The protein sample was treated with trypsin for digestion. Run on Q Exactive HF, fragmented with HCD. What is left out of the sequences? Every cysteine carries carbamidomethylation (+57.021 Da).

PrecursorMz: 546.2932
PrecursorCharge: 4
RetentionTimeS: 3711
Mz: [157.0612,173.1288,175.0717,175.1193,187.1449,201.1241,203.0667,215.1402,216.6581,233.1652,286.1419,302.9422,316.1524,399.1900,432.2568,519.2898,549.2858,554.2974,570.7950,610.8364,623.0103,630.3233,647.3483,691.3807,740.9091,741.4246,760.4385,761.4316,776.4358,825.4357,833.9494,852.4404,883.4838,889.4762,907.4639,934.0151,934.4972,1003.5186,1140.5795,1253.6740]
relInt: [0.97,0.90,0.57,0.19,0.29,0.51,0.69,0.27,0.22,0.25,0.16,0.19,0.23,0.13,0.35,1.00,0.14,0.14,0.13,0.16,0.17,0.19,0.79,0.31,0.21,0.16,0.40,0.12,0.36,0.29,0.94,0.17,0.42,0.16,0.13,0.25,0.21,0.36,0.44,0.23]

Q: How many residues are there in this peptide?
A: Residue count: 20.

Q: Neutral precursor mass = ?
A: The calculation (m/z − 1.00728) × 4 returns 2181.144 Da.

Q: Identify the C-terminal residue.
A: R = arginine.

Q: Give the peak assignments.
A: 173.1288 (internal TV-CO), 175.0717 (a2+), 175.1193 (y1+), 187.1449 (internal LT-CO), 201.1241 (internal TV), 203.0667 (b2+), 215.1402 (internal LT), 286.1419 (internal VDA), 316.1524 (b3+), 399.1900 (b4-H2O+), 432.2568 (y4+), 519.2898 (y5+), 570.7950 (y10++), 623.0103 (y17+++), 630.3233 (y6-NH3+), 647.3483 (y6+), 691.3807 (y12++), 760.4385 (y7+), 776.4358 (y14++), 825.4357 (y15-NH3++), 833.9494 (y15++), 883.4838 (y16++), 889.4762 (y8+), 934.0151 (y17++), 1003.5186 (y9+), 1140.5795 (y10+), 1253.6740 (y11+)

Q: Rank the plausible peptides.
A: {"SDLTVDAVKLHNELQSGSLR": "very high, 99%"}

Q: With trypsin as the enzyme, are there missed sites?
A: Number missed: 1, directly after K9.

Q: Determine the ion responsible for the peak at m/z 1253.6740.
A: The annotation at m/z 1253.6740 is y11+, which stands for the last 11 residues (LHNELQSGSLR), charge 1+.

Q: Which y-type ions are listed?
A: y1, y4, y5, y6, y7, y8, y9, y10, y11, y12, y14, y15, y16 and y17.